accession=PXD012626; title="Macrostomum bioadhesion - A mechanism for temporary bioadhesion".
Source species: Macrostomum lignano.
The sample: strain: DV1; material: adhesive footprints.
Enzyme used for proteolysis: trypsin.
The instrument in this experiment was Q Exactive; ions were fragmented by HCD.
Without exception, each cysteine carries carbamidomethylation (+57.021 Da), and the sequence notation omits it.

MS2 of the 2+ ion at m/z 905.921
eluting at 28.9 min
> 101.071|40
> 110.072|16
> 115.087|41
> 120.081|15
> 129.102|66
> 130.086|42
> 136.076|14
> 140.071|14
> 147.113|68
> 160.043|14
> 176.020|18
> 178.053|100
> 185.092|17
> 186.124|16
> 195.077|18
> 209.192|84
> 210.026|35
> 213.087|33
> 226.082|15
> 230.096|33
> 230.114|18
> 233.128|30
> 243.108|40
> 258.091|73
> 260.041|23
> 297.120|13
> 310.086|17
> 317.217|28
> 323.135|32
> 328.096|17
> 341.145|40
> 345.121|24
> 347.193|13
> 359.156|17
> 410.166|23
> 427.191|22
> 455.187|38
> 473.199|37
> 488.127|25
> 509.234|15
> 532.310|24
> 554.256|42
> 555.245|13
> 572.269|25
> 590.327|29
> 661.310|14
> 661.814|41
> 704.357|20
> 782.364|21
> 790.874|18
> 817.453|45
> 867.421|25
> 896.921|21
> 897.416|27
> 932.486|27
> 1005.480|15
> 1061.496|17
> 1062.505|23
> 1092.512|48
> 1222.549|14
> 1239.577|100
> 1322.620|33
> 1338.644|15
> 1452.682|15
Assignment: ETQNVFCDNLSRAEK - 99%
PTMs: only the fixed ones; Formula: C74H119N23O28S; Intensity explained: 49%; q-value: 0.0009; Neutral mass: 1809.827 Da
Interpreted peaks:
ion	m/z
y_1	147.113
y_3	347.193
y_5	590.327
y_7	817.453
y_8	932.486
y_9	1092.512
y_10	1239.577
y_11	1338.644
y_12	1452.682
y_13(2+)	790.874
b_3	359.156
b_4	473.199
b_5	572.269
y_1-18	129.102
y_1-17	130.086
y_10-17	1222.549
y_11-17(2+)	661.310
y_13-17(2+)	782.364
b_2-18	213.087
b_3-18	341.145
b_4-18	455.187
b_5-18	554.256
b_5-17	555.245
prec-18(2+)	896.921
prec-17(2+)	897.416
int. TQ	230.114
int. QN	243.108
Q immonium	101.071
F immonium	120.081